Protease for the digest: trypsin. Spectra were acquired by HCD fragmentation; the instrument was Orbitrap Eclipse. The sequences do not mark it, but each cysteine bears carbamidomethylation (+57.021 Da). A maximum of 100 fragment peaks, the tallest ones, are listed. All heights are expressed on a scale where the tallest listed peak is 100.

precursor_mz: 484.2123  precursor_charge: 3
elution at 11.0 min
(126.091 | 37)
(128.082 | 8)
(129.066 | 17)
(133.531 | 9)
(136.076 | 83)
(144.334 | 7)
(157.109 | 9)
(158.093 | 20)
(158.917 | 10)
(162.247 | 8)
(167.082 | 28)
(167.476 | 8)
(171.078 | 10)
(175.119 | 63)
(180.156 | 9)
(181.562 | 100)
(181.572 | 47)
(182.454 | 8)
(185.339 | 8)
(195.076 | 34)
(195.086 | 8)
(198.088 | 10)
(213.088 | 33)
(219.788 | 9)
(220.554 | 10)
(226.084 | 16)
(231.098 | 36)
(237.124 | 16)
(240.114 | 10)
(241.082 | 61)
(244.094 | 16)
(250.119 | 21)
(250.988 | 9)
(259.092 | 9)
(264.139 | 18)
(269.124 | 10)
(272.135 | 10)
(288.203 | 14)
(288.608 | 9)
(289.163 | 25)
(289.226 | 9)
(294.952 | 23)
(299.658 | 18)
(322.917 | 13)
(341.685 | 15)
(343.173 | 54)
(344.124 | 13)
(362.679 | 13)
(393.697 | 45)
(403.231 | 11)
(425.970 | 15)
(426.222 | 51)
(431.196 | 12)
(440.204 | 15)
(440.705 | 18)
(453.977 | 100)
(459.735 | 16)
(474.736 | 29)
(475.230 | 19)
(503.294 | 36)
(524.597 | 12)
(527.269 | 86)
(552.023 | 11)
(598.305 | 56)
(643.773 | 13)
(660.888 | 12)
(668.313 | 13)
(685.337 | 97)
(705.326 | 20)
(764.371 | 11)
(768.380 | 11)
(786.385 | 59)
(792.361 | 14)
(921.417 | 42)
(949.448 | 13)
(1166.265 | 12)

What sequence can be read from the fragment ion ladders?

Since the precursor at m/z 484.2123 has charge 3+, its neutral mass is 1449.615 Da.

Here is the y series, read from the C-terminus and starting from water plus a proton (19.018):
y1 175.119: +156.101 = R
y2 289.163: +114.044 = N
y3 426.222: +137.059 = H
y4 527.269: +101.047 = T
y5 598.305: +71.036 = A
y6 685.337: +87.032 = S
y7 786.385: +101.048 = T
y8 949.448: +163.063 = Y
Going from the last y ion to the whole peptide (MH+): 501.17 = an unread stretch

Together the steps give [501.17]YTSATHNR, with each open stretch written as its mass.

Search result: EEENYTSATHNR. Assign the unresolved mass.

EEEN accounts for the 501.17 gap (calc. 501.171).
Total: 1449.612 Da calculated, 1449.615 Da from the precursor.

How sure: 0.99
Labelled peaks:
mz,ion
136.08,imm(Y)
157.11,y1-H2O
158.09,y1-NH3
175.12,y1
226.08,int EN-H2O
231.10,a2
241.08,b2-H2O
244.09,int EN
259.09,b2
264.14,y4++
272.14,y2-NH3
289.16,y2
299.66,y5++
343.17,y6++
393.70,y7++
426.22,y3
475.23,y8++
527.27,y4
598.31,y5
668.31,y6-NH3
685.34,y6
768.38,y7-H2O
786.39,y7
949.45,y8